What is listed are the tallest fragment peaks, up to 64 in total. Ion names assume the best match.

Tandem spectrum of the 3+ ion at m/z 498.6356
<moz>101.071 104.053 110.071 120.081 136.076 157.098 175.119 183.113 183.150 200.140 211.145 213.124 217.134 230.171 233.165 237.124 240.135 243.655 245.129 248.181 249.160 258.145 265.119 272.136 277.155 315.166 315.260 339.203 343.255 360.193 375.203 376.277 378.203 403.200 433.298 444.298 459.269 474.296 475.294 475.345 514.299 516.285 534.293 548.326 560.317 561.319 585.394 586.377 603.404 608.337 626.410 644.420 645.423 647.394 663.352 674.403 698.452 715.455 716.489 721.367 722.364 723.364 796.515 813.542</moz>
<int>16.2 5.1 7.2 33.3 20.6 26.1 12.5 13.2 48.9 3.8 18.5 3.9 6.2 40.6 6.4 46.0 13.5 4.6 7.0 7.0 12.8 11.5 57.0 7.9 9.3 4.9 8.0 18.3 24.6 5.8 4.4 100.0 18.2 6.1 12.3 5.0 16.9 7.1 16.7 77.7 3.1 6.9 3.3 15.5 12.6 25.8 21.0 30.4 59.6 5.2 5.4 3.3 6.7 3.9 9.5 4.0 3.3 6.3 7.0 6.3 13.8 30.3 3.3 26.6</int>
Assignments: 101.071 = immonium Q; 120.081 = immonium F; 136.076 = immonium Y; 157.098 = b2; 183.150 = int. PI-CO; 211.145 = int. PI; 217.134 = int. FP-CO; 230.171 = whole tag; 237.124 = int. TY-CO; 240.135 = b3-H2O; 245.129 = int. FP; 249.160 = int. YL-CO; 258.145 = b3; 265.119 = int. TY; 277.155 = int. YL; 339.203 = int. PIQ; 360.193 = int. TYL-H2O; 376.277 = y1; 378.203 = int. TYL; 403.200 = b4-H2O; 475.345 = y2; 516.285 = b5-H2O; 534.293 = b5; 585.394 = y3-H2O; 586.377 = y3-NH3; 603.404 = y3; 663.352 = b6-H2O; 716.489 = y4; 796.515 = y5-NH3; 813.542 = y5
Best candidate: GVTYLFPIQVK[TMT6plex] (very strong, 99%)
Mods: a TMT 6/10/11-plex tag on K11
Molecular formula: C70[13C]4H117N14[15N]O17
Error: -0.4 ppm
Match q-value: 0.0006
Precursor neutral mass: 1492.885 Da
Order not shown by the fragments: G1-V2, Y4-L5

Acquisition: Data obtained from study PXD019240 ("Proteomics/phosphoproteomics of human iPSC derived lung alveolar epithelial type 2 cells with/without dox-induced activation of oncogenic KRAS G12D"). The sample was sourced from Homo sapiens. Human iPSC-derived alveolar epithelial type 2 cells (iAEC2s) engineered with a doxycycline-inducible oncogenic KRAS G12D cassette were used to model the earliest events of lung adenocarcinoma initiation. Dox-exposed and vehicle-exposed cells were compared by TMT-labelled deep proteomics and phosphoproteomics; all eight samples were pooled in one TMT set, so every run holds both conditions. Recorded for this sample: strain: iPSC line with NKX2-1 GFP and SFTPC tdTomato reporters; material: iPSC-derived alveolar epithelial type 2 cells; genotype: doxycycline-inducible KRAS G12D in AAVS1; extract: whole proteome; tmt mix: doxycycline vs vehicle. Proteins were subjected to digestion with trypsin. Acquisition instrument: Q Exactive HF-X. The peak lists were processed by MaxQuant, which moves fragments of known charge to their 1+ m/z.